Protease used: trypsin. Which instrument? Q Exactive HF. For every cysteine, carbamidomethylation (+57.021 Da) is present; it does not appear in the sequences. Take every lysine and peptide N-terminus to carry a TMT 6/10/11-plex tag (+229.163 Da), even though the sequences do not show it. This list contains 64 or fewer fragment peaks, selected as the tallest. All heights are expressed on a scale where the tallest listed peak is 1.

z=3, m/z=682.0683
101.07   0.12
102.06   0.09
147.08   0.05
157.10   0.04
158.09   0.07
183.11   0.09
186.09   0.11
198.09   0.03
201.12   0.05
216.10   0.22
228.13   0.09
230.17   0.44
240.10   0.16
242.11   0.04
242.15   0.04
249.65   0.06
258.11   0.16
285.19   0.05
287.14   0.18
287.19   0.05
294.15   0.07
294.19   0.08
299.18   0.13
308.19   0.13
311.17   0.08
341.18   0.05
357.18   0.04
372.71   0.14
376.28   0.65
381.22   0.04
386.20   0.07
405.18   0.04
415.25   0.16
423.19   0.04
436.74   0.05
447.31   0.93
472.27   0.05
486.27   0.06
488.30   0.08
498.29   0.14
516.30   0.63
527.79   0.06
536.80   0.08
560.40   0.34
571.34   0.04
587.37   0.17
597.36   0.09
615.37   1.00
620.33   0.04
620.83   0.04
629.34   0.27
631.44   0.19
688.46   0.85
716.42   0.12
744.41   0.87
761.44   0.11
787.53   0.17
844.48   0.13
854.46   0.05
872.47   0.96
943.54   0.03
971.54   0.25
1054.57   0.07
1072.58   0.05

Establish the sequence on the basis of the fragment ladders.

The precursor's neutral mass is 2043.183 Da, given m/z 682.0683 and charge 3+.

The y series is read from the C-terminus and starts from water plus a proton (19.018):
y1 376.28: +357.26 = K(+229.16)
y2 447.31: +71.03 = A
y3 560.40: +113.09 = L/I
y4 631.44: +71.04 = A
y5 688.46: +57.02 = G
y6 787.53: +99.07 = V
Final y -> MH+: 1256.66 = an unread stretch

Reading from the N-terminal end, the b series starts at a proton (1.007):
b1 287.19: +286.18 = G with the terminal +229.16
b2 415.25: +128.06 = Q
b3 516.30: +101.05 = T
b4 615.37: +99.07 = V
b5 744.41: +129.04 = E
b6 872.47: +128.06 = Q
b7 971.54: +99.07 = V
b8 1072.58: +101.04 = T

From b 1072.58, y 787.53 and the neutral mass: 185.09 = a gap that could be A + N, or G + Q

Putting the steps together: GQTVEQVT[185.09 Da]VGALAK. This is not a full sequence. Any L could be I.

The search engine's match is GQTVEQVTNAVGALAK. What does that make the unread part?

185.09 = NA (calculated 185.080)
Whole peptide: calculated 2043.173 Da, measured 2043.183.

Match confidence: confident
Peaks accounted for: imm(Q) at 101.07, imm(E) at 102.06, int(VG) at 157.10, int(NA-CO) at 158.09, int(TV-H2O) at 183.11, int(NA) at 186.09, int(TN-H2O) at 198.09, int(TV) at 201.12, int(TN) at 216.10, int(QV) at 228.13, cleaved tag at 230.17, int(EQ-H2O) at 240.10, int(GAL) at 242.15, int(EQ) at 258.11, int(TNA) at 287.14, b1 at 287.19, int(VEQ) at 357.18, y1 at 376.28, int(VTNA) at 386.20, b2 at 415.25, y2 at 447.31, a3 at 488.30, b3-H2O at 498.29, b3 at 516.30, y3 at 560.40, a4 at 587.37, b4-H2O at 597.36, b4 at 615.37, y4 at 631.44, y5 at 688.46, a5 at 716.42, b5 at 744.41, y6 at 787.53, a6 at 844.48, b6-H2O at 854.46, b6 at 872.47, a7 at 943.54, b7 at 971.54, b8-H2O at 1054.57, b8 at 1072.58